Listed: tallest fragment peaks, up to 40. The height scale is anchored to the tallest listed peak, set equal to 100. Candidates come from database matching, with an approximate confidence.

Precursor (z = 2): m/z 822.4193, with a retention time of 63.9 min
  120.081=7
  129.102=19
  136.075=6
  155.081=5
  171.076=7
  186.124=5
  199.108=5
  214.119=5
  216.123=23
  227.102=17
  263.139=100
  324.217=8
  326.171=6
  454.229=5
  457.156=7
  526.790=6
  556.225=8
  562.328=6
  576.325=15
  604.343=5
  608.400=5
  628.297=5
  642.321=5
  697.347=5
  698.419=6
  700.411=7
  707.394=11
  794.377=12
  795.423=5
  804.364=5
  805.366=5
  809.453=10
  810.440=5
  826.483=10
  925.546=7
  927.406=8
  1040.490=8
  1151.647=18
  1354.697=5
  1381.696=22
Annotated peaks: y(2) (263.139); b(12) (1381.696); int PE (227.102); y(12)^2 (707.394); b(8) (927.406); b(9) (1040.490); b(5) (556.225); Imm-F (120.081); b(4) (457.156); int PEV (326.171); int NV-CO (186.124); int PE-CO (199.108); int PEVQKD (697.347); int PEVQ (454.229); y(5) (604.343); int NV (214.119)
Ranking:
#1 DDPEVQKDIKNVPF [0.90]
Calculated mass: 1642.8203 Da; Precursor error: +2.3 ppm; Source protein: Stress-70 protein, mitochondrial (HSPA9, P38646); Protein's organism: Homo sapiens; Observed mass: 1642.824 Da; Stretches of unproven order: P3-E4, Q6-D8, K10-V12, P13-F14

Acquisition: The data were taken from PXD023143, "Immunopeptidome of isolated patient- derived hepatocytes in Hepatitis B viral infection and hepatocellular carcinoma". The specimen is from Homo sapiens. Conditions of this sample: extract: HLA-I bound peptides (immunoprecipitation). Which protease was used? None; the peptides were measured undigested. The instrument in this experiment was Orbitrap Fusion Lumos; ions were fragmented by HCD.